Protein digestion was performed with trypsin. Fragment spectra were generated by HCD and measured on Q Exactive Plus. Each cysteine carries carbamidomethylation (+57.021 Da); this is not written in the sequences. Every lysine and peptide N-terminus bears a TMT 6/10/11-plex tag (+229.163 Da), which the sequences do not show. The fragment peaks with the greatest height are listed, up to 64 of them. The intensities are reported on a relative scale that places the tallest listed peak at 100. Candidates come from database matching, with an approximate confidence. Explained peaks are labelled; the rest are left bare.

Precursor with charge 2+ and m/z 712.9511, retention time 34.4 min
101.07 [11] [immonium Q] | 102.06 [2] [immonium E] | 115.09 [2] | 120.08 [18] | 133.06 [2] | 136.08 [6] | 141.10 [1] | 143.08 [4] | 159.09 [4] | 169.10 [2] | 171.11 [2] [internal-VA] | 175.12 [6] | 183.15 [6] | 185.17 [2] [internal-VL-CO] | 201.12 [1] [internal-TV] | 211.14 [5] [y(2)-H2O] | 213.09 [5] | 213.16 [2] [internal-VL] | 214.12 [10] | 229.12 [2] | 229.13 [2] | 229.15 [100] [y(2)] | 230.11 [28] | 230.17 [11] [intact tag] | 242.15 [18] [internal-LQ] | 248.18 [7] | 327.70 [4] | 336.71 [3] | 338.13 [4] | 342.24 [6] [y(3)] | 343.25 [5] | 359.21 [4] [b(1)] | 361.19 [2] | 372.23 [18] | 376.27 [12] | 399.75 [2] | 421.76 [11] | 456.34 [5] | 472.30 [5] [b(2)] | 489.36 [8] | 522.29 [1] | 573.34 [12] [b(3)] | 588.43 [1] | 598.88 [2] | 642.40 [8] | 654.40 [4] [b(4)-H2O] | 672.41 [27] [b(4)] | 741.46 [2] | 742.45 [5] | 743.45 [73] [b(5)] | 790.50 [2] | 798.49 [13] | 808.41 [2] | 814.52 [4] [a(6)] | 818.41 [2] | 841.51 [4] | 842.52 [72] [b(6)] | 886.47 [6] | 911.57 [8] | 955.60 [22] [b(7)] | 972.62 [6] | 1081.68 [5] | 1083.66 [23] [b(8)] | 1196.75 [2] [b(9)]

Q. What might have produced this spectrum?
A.
#1 ELTVAVLQLPL	almost certain

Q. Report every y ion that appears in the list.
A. y2 and y3.